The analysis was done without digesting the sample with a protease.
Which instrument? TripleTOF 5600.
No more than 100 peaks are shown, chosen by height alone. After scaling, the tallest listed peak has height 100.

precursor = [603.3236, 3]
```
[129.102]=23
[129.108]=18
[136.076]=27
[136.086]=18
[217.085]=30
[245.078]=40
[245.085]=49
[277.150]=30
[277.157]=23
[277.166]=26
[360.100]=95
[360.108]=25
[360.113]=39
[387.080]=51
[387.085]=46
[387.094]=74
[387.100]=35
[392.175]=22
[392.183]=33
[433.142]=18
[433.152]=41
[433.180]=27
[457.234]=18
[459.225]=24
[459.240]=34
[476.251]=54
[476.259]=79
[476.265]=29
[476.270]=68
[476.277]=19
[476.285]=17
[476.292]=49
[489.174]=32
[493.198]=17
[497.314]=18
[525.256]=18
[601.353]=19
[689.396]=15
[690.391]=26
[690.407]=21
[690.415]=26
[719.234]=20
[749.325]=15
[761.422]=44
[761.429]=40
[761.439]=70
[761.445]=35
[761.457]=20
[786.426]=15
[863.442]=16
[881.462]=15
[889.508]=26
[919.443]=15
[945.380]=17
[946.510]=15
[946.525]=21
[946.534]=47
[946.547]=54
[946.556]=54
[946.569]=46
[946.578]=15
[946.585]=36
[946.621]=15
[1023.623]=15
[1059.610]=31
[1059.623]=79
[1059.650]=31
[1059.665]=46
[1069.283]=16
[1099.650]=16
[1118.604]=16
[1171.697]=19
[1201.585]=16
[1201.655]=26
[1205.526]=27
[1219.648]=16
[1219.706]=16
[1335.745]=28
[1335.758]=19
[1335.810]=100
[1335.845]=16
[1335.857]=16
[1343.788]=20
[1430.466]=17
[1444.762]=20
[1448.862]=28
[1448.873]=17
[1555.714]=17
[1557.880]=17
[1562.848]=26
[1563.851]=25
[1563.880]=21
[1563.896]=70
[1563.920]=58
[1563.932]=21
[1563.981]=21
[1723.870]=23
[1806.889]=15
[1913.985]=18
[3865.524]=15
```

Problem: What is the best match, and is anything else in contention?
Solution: DEDIYLLGKATLPGFR - 0.99

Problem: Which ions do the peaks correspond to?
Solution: 136.08 immonium Y | 217.09 a2 | 245.08 b2 | 360.10 b3 | 392.18 int DIY | 459.24 y4-NH3 | 476.26 y4 | 690.39 y6 | 749.33 b6 | 761.43 y7 | 889.51 y8 | 919.44 b8 | 946.55 y9 | 1059.62 y10 | 1118.60 b10 | 1201.59 b11-H2O | 1219.65 b11 | 1335.76 y12 | 1448.86 y13 | 1563.90 y14

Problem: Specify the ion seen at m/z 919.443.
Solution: m/z 919.443 is due to b8, that is, the first 8 residues (DEDIYLLG), charge 1+.

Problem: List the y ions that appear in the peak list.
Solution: y4, y6, y7, y8, y9, y10, y12, y13 and y14.

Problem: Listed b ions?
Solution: b2, b3, b6, b8, b10 and b11.